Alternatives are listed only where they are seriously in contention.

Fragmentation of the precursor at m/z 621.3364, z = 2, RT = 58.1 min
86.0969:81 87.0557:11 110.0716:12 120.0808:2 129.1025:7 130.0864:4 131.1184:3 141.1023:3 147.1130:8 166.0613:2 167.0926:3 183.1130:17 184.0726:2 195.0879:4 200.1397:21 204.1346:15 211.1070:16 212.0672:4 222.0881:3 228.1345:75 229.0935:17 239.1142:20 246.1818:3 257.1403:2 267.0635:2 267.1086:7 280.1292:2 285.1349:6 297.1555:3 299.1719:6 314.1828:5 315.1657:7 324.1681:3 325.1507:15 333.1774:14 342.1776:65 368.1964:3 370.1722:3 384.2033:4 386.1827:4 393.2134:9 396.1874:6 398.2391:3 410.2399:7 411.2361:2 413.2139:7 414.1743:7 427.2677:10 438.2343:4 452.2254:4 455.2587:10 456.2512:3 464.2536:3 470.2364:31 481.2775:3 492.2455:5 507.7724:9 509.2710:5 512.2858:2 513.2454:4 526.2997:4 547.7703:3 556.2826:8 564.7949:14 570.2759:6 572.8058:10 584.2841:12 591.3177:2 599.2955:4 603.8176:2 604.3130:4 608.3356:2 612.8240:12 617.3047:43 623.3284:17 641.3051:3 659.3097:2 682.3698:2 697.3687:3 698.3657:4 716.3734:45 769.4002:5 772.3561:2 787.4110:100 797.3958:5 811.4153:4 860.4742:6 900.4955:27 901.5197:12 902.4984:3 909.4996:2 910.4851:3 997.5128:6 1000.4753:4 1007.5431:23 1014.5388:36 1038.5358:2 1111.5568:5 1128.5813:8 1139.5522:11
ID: LNNLAVFHEGK
Est. probability: 99%
Theoretical neutral mass: 1240.6564 Da | Explained intensity: 77% | Bond coverage: 10 of 10 | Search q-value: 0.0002 | Residues whose order the peaks leave open: none
What each peak is:
immonium L/I: 86.0969
immonium N: 87.0557
immonium H: 110.0716
immonium F: 120.0808
y1-H2O: 129.1025
y1-NH3: 130.0864
y1: 147.1130
a2: 200.1397
y2: 204.1346
b2-NH3: 211.1070
b2: 228.1345
int(NN): 229.0935
int(HE-CO): 239.1142
int(FH-CO): 257.1403
int(HE): 267.1086
int(FH): 285.1349
int(NLA): 299.1719
a3: 314.1828
y3-H2O: 315.1657
b3-H2O: 324.1681
b3-NH3: 325.1507
y3: 333.1774
b3: 342.1776
int(VFH): 384.2033
int(NLAV): 398.2391
int(NNLA): 413.2139
a4: 427.2677
b4-NH3: 438.2343
y4-H2O: 452.2254
b4: 455.2587
y4: 470.2364
y9++: 507.7724
b5-NH3: 509.2710
int(VFHE): 513.2454
b5: 526.2997
y10-NH3++: 556.2826
y10++: 564.7949
y5-H2O: 599.2955
b6-NH3: 608.3356
precursor-NH3++: 612.8240
y5: 617.3047
y6-H2O: 698.3657
y6: 716.3734
y7-H2O: 769.4002
y7: 787.4110
y8: 900.4955
b8: 909.4996
y9-NH3: 997.5128
y9: 1014.5388
b9: 1038.5358
y10-NH3: 1111.5568
y10: 1128.5813

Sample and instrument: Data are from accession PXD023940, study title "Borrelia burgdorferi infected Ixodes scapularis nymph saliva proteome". The protein sample was treated with trypsin for digestion. Acquisition was done on Q Exactive.